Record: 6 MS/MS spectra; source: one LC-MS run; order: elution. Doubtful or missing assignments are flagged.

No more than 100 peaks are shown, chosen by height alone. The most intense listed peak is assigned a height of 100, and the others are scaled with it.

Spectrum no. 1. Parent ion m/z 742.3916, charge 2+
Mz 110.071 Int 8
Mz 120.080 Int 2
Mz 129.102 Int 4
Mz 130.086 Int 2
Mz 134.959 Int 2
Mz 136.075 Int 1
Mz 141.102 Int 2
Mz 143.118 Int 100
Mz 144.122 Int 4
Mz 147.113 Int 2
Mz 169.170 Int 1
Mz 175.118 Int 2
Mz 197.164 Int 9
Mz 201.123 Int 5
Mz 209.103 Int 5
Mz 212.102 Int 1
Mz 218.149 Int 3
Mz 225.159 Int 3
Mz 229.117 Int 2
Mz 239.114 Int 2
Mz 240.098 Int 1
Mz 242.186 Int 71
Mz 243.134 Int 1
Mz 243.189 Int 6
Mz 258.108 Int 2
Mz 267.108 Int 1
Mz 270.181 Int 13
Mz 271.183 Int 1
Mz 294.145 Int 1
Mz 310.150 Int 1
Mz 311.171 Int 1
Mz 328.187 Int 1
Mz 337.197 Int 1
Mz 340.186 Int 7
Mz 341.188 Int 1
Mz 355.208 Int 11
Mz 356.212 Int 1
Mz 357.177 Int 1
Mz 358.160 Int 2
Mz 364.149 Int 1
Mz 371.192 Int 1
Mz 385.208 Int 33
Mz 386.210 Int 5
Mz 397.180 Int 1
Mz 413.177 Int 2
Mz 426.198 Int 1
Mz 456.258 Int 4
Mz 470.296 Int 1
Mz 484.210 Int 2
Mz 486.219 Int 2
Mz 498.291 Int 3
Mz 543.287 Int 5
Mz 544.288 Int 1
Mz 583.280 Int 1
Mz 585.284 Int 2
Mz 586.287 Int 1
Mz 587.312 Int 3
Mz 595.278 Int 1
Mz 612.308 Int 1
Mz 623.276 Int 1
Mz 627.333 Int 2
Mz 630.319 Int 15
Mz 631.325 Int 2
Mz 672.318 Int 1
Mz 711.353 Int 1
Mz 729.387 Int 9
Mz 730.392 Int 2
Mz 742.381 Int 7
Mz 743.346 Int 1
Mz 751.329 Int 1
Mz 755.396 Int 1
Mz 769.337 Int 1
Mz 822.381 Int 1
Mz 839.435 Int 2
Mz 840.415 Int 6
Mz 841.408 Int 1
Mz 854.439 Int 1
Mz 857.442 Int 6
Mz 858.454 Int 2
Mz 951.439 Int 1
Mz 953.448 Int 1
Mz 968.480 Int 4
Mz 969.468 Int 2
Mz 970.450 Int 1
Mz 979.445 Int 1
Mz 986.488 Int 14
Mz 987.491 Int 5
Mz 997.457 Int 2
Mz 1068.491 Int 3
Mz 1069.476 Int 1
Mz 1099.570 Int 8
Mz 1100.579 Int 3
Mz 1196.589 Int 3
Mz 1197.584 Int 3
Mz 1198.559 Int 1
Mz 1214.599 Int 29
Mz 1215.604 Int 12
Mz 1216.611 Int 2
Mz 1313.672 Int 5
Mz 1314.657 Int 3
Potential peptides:
1) [+57.0215]-LVDIEQVSSTHAK | 85%
Share of listed intensity explained: 85%; Bonds covered: 12 of 12; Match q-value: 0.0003; Protein: DNA-directed RNA polymerase subunit alpha (rpoA, P0A7Z6)
Assignments: y1 147.113; y2 218.149; y3 355.208; y4 456.258; y5 543.287; y6 630.319; y7 729.387; y8 857.442; y9 986.488; y10 1099.570; y11 1214.599; y12 1313.672; b2 270.181; b3 385.208; b4 498.291; b5 627.333; b6 755.396; y1-18 129.102; y1-17 130.086; y2-17 201.123; y3-18 337.197; y6-18 612.308; y8-18 839.435; y8-17 840.415; y9-18 968.480; y9-17 969.468; y11-18 1196.589; a1 143.118; a2 242.186; a4 470.296; int(HA) 209.103; int(DI) 229.117; int(TH) 239.114; int(EQ-18) 240.098; int(IE) 243.134; int(EQ) 258.108; int(THA) 310.150; int(VDI) 328.187; int(EQV) 357.177; int(DIE) 358.160; int(IEQ) 371.192; int(STHA) 397.180; int(SSTH) 413.177; int(DIEQ) 486.219; imm. H 110.071; a1 isotope 144.122; a2 isotope 243.189; b2 isotope 271.183; y3 isotope 356.212; b3 isotope 386.210; y5 isotope 544.288; y6 isotope 631.325; y7 isotope 730.392; y9 isotope 987.491; y10 isotope 1100.579; y11-18 isotope 1197.584; y11 isotope 1215.604; y11 2nd isotope 1216.611

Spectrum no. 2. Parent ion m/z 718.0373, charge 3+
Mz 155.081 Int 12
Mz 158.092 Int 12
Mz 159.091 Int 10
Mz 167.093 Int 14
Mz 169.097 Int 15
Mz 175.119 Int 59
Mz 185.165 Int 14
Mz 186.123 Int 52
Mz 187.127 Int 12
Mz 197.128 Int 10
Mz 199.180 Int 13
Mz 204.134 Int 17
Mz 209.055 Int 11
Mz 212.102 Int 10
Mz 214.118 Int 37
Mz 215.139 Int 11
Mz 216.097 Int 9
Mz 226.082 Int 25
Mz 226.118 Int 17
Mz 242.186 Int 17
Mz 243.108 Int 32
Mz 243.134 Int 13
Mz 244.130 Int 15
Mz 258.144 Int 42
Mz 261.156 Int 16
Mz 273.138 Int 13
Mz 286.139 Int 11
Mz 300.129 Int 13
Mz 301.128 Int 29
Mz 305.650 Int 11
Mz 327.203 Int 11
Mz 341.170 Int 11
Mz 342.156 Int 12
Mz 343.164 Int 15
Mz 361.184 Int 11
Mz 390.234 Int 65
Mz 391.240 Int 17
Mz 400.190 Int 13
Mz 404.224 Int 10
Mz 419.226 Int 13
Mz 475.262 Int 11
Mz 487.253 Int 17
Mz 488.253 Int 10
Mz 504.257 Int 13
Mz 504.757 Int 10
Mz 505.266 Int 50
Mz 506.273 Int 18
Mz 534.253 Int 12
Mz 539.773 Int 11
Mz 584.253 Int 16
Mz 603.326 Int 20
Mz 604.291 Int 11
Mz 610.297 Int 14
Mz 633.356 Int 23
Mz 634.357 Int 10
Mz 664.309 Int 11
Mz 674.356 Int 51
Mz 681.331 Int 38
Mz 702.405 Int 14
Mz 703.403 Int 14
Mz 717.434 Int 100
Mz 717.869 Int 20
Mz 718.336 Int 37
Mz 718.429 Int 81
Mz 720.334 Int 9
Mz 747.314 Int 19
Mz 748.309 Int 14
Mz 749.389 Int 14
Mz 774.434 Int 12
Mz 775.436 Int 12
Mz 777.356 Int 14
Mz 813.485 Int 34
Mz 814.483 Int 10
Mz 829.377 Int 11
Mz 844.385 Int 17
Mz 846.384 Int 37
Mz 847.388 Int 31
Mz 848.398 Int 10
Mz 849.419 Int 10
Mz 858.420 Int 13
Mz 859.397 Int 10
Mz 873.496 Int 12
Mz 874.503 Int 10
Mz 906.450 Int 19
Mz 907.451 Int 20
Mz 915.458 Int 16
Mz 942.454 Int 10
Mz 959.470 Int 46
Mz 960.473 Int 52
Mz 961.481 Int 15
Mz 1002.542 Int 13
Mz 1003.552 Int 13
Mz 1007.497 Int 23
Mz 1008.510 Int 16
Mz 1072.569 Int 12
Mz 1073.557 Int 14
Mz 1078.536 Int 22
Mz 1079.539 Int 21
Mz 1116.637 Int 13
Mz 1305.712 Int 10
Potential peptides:
1) NQGFHYVLIATGTDKN[+0.9840]SGVK selected as M+2 | 70%
Assignments: y4 390.234; y5 505.266; y6 633.356; y8 849.419; y9 906.450; y10 1007.497; y10^2+ 504.257; y11 1078.536; y11^2+ 539.773; b2 243.108; b3 300.129; b5 584.253; b6 747.314; b7 846.384; b8 959.470; b9 1072.569; y5-18 487.253; y5-18^2+ 244.130; b2-17 226.082; b8-17 942.454; b17-18^2+ 915.458; int(GFH) 342.156; y4 isotope 391.240; y5-18 isotope 488.253; y10^2+ isotope 504.757; y5 isotope 506.273; y6 isotope 634.357; b7 isotope 847.388; b7 2nd isotope 848.398; y9 isotope 907.451; b8 isotope 960.473; b8 2nd isotope 961.481; y11 isotope 1079.539

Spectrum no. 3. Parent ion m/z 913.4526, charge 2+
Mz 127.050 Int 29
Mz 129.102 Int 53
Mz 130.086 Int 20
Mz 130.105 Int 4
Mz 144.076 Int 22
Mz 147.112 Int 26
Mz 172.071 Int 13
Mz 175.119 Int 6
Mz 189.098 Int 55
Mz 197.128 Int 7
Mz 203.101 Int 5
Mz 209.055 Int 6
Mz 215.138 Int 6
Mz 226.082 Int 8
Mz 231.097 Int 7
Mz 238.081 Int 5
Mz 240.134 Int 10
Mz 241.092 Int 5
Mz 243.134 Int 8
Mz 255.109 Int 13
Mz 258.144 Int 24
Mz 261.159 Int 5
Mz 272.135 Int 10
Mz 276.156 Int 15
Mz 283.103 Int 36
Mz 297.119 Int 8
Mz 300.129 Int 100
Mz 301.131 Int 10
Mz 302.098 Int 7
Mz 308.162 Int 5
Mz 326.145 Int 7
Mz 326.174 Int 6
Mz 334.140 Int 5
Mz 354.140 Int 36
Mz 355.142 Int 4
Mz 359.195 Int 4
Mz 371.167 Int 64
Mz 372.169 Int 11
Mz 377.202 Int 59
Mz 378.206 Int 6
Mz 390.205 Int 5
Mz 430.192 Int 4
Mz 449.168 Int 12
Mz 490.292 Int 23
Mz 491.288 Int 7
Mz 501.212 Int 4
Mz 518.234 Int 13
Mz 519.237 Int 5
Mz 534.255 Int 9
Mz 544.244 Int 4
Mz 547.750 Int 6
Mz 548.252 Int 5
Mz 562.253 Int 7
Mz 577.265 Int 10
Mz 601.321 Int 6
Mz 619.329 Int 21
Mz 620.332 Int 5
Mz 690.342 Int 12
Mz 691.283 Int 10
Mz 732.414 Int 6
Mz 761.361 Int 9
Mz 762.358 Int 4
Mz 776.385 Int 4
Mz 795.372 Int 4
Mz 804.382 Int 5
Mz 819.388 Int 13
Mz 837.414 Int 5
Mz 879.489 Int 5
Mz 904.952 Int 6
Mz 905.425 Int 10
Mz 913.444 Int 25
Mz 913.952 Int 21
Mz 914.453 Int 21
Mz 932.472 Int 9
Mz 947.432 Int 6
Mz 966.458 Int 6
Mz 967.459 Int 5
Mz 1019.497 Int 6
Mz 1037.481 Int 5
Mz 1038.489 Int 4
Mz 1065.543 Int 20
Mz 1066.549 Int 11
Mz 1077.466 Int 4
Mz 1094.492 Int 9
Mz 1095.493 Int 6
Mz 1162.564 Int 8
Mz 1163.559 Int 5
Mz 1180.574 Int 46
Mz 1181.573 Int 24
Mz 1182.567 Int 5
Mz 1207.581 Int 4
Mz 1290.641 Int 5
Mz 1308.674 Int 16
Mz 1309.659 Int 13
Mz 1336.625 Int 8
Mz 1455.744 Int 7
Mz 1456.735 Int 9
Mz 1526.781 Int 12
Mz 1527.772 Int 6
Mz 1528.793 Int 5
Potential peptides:
1) NQAFK[+58.0055]NGEFIEITEK | 50%
Assignments: y1 147.112; y2 276.156; y3 377.202; y4 490.292; y5 619.329; y6 732.414; y7 879.489; y9 1065.543; b6 761.361; b8 947.432; b9 1094.492; b9^2+ 547.750; b10 1207.581; b11 1336.625; y1-18 129.102; y1-17 130.086; y2-18 258.144; y3-18 359.195; y5-18 601.321; y10-17 1162.564; b2-17 226.082; b3-17 297.119; b9-17 1077.466; precursor-17^2+ 904.952; int(GEF) 334.140; int(EFI) 390.205; y1-18 isotope 130.105; y3 isotope 378.206; b9^2+ isotope 548.252; y5 isotope 620.332; b6 isotope 762.358; y9 isotope 1066.549; b9 isotope 1095.493; y10-17 isotope 1163.559

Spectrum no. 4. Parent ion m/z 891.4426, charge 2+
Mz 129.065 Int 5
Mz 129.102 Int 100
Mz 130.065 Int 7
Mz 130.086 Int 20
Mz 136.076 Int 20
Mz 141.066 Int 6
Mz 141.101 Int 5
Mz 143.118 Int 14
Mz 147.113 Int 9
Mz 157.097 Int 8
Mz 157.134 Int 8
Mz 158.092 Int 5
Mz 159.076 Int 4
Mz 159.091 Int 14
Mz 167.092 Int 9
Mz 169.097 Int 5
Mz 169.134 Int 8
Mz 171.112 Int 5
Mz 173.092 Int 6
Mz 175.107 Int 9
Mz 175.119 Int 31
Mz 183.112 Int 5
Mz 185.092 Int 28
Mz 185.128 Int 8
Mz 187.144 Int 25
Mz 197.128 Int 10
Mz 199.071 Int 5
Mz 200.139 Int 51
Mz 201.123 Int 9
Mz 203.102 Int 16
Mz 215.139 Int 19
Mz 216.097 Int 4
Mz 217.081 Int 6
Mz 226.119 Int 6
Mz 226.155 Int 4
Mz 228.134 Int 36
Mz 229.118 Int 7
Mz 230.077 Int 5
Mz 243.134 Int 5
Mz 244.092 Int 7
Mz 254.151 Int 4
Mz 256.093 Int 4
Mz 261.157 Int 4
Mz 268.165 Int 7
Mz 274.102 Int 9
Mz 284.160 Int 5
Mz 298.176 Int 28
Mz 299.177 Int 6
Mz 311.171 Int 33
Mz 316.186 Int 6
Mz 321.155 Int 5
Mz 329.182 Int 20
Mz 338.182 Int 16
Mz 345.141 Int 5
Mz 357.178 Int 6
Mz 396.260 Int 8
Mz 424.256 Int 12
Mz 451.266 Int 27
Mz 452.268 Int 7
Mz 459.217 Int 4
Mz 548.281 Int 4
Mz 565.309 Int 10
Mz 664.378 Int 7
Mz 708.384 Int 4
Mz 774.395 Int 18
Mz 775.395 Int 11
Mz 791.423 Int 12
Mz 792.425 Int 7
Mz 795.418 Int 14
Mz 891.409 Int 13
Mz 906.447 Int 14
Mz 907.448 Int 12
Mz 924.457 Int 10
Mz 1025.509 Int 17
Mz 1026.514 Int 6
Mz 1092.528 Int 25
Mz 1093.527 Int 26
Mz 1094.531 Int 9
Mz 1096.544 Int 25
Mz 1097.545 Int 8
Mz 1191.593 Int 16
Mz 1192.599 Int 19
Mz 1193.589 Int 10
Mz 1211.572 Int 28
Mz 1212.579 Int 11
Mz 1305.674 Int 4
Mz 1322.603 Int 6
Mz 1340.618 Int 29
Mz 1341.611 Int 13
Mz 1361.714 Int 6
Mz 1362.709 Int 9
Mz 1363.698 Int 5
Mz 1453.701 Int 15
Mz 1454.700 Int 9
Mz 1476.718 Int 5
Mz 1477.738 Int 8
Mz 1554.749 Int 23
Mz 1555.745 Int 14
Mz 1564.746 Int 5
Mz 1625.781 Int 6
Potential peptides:
1) [+57.0215]-VATLEDATEMVNLYR | 85%
Share of listed intensity explained: 57%; Bonds covered: 14 of 14; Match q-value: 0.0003; Protein: 2-oxoglutarate dehydrogenase E1 component (sucA, P0AFG5)
Assignments: y1 175.119; y2 338.182; y3 451.266; y4 565.309; y5 664.378; y6 795.418; y7 924.457; y8 1025.509; y9 1096.544; y10 1211.572; y11 1340.618; y12 1453.701; y13 1554.749; y14 1625.781; b1 157.097; b2 228.134; b3 329.182; y1-17 158.092; y2-17 321.155; y4-17 548.281; y7-18 906.447; y11-18 1322.603; b3-18 311.171; b4-18 424.256; a1 129.102; a2 200.139; int(AT) 173.092; int(TL-28) 187.144; int(TL-18) 197.128; int(TL) 215.139; int(LE) 243.134; imm. Y 136.076; y3 isotope 452.268; y7-18 isotope 907.448; y8 isotope 1026.514; y9 isotope 1097.545; y10 isotope 1212.579; y11 isotope 1341.611; y12 isotope 1454.700; y13 isotope 1555.745

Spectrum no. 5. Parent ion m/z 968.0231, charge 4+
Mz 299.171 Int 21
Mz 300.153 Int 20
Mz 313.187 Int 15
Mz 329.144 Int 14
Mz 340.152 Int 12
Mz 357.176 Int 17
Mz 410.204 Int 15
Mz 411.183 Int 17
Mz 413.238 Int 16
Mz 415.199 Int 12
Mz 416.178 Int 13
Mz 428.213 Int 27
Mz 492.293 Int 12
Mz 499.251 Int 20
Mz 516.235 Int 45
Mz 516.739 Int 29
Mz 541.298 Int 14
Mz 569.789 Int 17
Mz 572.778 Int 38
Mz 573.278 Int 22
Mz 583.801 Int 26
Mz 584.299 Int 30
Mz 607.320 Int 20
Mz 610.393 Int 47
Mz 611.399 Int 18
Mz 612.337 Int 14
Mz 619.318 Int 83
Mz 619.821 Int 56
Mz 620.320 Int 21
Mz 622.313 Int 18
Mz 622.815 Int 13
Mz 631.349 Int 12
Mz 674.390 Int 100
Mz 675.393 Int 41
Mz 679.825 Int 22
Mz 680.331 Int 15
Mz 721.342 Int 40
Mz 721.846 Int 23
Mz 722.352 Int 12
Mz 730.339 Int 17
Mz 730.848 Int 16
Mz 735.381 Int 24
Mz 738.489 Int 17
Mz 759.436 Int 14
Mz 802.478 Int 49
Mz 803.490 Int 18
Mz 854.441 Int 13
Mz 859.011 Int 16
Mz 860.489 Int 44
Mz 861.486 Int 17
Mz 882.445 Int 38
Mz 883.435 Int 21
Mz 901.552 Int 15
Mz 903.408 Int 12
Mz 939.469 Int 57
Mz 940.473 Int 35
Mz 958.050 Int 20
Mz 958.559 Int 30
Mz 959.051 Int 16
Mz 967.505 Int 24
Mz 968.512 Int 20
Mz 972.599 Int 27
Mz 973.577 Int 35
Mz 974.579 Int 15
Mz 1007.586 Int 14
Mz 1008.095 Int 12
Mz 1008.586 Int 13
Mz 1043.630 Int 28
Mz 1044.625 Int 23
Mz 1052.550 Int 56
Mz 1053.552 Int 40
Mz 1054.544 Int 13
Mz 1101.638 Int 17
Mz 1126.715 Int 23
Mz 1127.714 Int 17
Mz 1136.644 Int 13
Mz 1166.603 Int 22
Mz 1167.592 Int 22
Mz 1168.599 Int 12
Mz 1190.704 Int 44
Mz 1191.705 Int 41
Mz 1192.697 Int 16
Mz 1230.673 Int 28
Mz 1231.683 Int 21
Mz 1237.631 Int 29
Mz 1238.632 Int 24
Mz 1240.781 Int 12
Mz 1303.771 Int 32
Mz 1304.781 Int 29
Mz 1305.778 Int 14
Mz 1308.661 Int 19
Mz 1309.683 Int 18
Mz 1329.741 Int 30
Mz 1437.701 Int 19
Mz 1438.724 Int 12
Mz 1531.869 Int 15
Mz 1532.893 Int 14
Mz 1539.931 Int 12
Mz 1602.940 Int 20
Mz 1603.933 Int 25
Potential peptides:
1) VAALHDQFGINAAESAQEVAQIADIIFAAVKPGIM[+15.9949]IK selected as M+3 | 95%
Share of listed intensity explained: 60%; Bonds covered: 21 of 36; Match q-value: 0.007; Protein: Pyrroline-5-carboxylate reductase (proC, P0A9L8)
Assignments: y6 674.390; y7 802.478; y8 901.552; y9 972.599; y10 1043.630; y11 1190.704; y12 1303.771; y14 1531.869; y15 1602.940; y18^2+ 958.050; y19^2+ 1007.586; b5 492.293; b6 607.320; b7 735.381; b8 882.445; b9 939.469; b10 1052.550; b11 1166.603; b11^2+ 583.801; b12 1237.631; b12^2+ 619.318; b13 1308.661; b14 1437.701; y6-64 610.393; y7-64 738.489; b28-18^2+ 1438.724; int(INA) 299.171; int(EVA) 300.153; int(AQI) 313.187; int(AQE) 329.144; int(QEV) 357.176; int(IADI) 413.238; int(PGIM[+15.9949]) 415.199; int(ESAQ) 416.178; int(AQEV) 428.213; b11^2+ isotope 584.299; y6-64 isotope 611.399; b12^2+ isotope 619.821; b12^2+ 2nd isotope 620.320; y6 isotope 675.393; b9 isotope 940.473; y18^2+ isotope 958.559; y19^2+ isotope 1008.095; y10 isotope 1044.625; b10 isotope 1053.552; y11 isotope 1191.705; b12 isotope 1238.632; y12 isotope 1304.781; y12 2nd isotope 1305.778; y15 isotope 1603.933

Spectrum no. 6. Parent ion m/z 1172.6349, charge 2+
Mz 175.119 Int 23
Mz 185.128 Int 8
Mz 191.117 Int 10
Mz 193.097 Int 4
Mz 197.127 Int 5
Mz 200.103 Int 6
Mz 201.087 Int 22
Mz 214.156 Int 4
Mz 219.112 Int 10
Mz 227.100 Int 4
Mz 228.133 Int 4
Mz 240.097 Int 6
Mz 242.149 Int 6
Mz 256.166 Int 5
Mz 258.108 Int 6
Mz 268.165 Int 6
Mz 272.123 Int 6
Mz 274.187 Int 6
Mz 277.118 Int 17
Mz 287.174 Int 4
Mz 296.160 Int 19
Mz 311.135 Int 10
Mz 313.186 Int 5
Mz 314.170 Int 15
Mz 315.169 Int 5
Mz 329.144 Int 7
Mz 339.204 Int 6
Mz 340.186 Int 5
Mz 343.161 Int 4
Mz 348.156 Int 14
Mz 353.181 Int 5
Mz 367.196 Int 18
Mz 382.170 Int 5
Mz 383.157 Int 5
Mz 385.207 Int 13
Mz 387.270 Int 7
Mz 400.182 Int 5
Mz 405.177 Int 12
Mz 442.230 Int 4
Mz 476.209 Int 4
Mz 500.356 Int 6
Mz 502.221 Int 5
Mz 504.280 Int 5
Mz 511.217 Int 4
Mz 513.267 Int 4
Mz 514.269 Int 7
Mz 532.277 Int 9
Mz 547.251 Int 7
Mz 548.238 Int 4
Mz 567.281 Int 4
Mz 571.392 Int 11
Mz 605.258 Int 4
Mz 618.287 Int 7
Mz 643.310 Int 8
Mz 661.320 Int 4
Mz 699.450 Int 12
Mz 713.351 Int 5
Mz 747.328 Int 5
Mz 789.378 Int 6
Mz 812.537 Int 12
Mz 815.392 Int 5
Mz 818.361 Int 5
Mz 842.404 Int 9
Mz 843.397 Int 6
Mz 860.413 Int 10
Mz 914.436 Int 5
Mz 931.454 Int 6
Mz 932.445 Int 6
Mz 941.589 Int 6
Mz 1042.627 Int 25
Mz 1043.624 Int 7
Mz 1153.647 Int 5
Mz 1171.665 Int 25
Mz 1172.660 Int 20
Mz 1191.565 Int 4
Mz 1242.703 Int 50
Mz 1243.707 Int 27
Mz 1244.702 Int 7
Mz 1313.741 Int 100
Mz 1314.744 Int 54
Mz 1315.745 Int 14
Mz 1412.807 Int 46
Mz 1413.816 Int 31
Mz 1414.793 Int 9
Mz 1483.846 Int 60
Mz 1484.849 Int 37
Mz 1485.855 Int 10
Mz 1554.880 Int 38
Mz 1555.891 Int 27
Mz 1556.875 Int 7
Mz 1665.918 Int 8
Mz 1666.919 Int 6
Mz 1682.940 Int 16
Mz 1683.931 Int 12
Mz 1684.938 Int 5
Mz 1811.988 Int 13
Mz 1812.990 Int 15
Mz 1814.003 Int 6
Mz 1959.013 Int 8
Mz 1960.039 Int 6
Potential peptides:
1) EALAFEQAAVAAETELQALLVR selected as M+1 | 99%
Share of listed intensity explained: 82%; Bonds covered: 18 of 21; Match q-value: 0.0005; Protein: tRNA pseudouridine synthase D (truD, Q8X7Y6)
Assignments: y1 175.119; y2 274.187; y3 387.270; y4 500.356; y5 571.392; y6 699.450; y7 812.537; y9 1042.627; y11 1242.703; y12 1313.741; y13 1412.807; y14 1483.846; y15 1554.880; y16 1682.940; y17 1811.988; b2 201.087; b3 314.170; b4 385.207; b5 532.277; b6 661.320; b7 789.378; b8 860.413; b9 931.454; y10-18 1153.647; y16-17 1665.918; b3-18 296.160; b4-18 367.196; b5-18 514.269; b6-18 643.310; b8-18 842.404; b8-17 843.397; a5 504.280; int(AL) 185.128; int(AF-28) 191.117; int(QA) 200.103; int(LQ-28) 214.156; int(AF) 219.112; int(EQ-18) 240.097; int(LQ) 242.149; int(ALA) 256.166; int(EQ) 258.108; int(AAE) 272.123; int(FE) 277.118; int(EQA-18) 311.135; int(LQA) 313.186; int(EQA) 329.144; int(AFE) 348.156; int(EQAA) 400.182; int(FEQ) 405.177; int(ELQA) 442.230; y9 isotope 1043.624; y11 isotope 1243.707; y11 2nd isotope 1244.702; y12 isotope 1314.744; y12 2nd isotope 1315.745; y13 isotope 1413.816; y14 isotope 1484.849; y14 2nd isotope 1485.855; y15 isotope 1555.891; y16-17 isotope 1666.919; y16 isotope 1683.931; y16 2nd isotope 1684.938; y17 isotope 1812.990; y17 2nd isotope 1814.003

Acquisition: The origin of the sample is Escherichia coli. The enzyme used for digestion was trypsin. Instrument and fragmentation method: Q Exactive, HCD.